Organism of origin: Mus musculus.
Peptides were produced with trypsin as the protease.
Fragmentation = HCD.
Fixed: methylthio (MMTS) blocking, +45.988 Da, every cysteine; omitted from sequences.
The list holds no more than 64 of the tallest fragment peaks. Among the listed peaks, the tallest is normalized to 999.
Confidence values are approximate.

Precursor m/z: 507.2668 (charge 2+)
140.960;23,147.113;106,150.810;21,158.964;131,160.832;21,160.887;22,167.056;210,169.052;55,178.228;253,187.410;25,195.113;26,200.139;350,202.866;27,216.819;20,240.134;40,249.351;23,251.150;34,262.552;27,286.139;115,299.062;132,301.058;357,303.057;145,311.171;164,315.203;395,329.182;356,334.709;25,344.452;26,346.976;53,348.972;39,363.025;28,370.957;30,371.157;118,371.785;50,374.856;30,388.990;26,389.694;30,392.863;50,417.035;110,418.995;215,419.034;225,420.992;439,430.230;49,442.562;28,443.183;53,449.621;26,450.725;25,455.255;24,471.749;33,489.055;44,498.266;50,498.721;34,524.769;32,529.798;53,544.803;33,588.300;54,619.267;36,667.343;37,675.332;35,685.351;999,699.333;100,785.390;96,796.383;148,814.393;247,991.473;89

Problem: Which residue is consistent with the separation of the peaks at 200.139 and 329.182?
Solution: Observed difference: 129.043. Matching residue: glutamate (E). Residue mass: 129.043.

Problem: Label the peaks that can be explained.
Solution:
  147.113 y1
  315.203 y3
  430.230 y4
  588.300 y6
  685.351 y7
  814.393 y8
  471.749 y9++
  200.139 b2
  329.182 b3
  699.333 b7
  796.383 b8
  286.139 y6-NH3++
  667.343 y7-H2O
  311.171 b3-H2O
  389.694 b8-H2O++
  498.266 parent-H2O++
  371.157 int(PGTD)

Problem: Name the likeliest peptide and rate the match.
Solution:
* AKEPGTDPAK [0.99]

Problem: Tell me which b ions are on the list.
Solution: b2, b3, b7 and b8.

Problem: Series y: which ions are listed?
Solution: y1, y3, y4, y6, y7, y8 and y9.

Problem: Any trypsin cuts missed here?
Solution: 1, namely after K2.

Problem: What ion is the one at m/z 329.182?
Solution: m/z: 329.182 | Ion: b3 | Description: the first 3 residues (AKE), charge 1+